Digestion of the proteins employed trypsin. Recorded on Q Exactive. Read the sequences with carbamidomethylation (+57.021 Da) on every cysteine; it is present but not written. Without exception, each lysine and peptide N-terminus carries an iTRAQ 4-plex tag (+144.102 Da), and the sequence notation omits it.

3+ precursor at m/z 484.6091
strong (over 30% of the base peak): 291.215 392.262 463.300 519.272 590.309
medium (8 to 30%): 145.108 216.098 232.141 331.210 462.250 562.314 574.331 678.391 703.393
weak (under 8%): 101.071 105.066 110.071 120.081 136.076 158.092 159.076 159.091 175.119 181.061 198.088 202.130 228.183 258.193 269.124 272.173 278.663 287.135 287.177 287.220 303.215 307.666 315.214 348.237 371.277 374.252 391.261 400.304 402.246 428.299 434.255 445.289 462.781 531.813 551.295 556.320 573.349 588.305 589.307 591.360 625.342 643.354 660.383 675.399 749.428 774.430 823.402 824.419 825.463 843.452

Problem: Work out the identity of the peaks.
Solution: y1 +K 291.22, y2 +T 392.26, y3 +A 463.30, y4 +Q 591.36, y5 +S 678.39, y6 +A 749.43, b1 +S 232.14, b2 +V 331.21, b3 +M 462.25, b4 +G 519.27, b5 +A 590.31, b6 +L 703.39, b7 +A 774.43, y2-H2O 374.25, y3-H2O 445.29, y4-H2O 573.35, y4-NH3 574.33, y4-H2O++ 287.18, y5-H2O 660.38, b8-H2O 843.45, a2 303.22, a3 434.26, a5 562.31, a6 675.40, int AS 159.08, int SQ-H2O 198.09, int SQ 216.10, int ASQ-H2O 269.12, int ASQ 287.14, imm Q 101.07, whole tag 145.11

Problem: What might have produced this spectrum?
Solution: SVMGALASQATK (prob. 0.99)

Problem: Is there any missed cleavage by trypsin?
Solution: No missed cleavages.

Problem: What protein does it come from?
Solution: 26S proteasome non-ATPase regulatory subunit 4 (Psmd4, O35226), residues 353 to 364.

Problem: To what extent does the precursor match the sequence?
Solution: The calculated value is m/z 484.6092, and the resulting error is -0.2 ppm.

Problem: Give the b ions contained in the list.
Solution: b1, b2, b3, b4, b5, b6 and b7.